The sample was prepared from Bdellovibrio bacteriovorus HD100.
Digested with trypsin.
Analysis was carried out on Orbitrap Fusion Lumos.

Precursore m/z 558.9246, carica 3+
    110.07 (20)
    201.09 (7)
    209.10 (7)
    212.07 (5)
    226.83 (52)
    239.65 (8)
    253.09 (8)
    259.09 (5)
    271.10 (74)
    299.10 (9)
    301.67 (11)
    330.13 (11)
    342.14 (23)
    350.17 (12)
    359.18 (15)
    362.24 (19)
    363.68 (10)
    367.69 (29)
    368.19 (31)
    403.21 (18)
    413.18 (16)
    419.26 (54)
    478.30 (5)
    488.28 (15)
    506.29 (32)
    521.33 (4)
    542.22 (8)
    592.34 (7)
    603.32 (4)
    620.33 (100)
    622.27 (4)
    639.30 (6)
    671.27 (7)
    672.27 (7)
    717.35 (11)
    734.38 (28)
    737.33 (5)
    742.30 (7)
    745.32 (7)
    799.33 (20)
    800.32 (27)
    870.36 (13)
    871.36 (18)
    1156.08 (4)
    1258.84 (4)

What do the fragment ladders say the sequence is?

In neutral form, the 3+ precursor at m/z 558.9246 has a mass of 1673.752 Da.

For the y series, read from the C-terminus and start from water plus a proton (19.018):
y2 271.10: +252.08 = a gap that fits D + H (order open)
y3 342.14: +71.04 = A
y4 413.18: +71.04 = A
y5 542.22: +129.04 = E
y6 671.27: +129.05 = E
y7 742.30: +71.03 = A
y8 799.33: +57.03 = G
y9 870.36: +71.03 = A
The whole peptide (MH+) lies 804.40 above the last y ion, matching a gap, left open

b series read N-terminus first; origin at a proton (1.007):
b1 362.24: +361.23 = G with the terminal +304.21
b2 419.26: +57.02 = G
b3 506.29: +87.03 = S
b4 620.33: +114.04 = N
b5 734.38: +114.05 = N

Given the precursor mass, the b ion at 734.38 and the y ion at 870.36 break bonds that are 71.03 apart: A

Partial sequence: (tmtpro)-GGSNNAAGAEEAA<gap 252.08>.

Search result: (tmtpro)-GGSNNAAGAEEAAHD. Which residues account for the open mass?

252.08: HD, 252.086 by calculation
The peptide's calculated mass is 1673.757 Da.

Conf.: 99%
Ion assignments:
110.07  imm(H)
201.09  int. AE
209.10  int. AH
253.09  y(2)-H2O
259.09  int. EE
271.10  y(2)
330.13  int. AEE
342.14  y(3)
362.24  b(1)
413.18  y(4)
419.26  b(2)
478.30  a(3)
488.28  b(3)-H2O
506.29  b(3)
542.22  y(5)
592.34  a(4)
603.32  b(4)-NH3
620.33  b(4)
671.27  y(6)
717.35  b(5)-NH3
734.38  b(5)
742.30  y(7)
799.33  y(8)
870.36  y(9)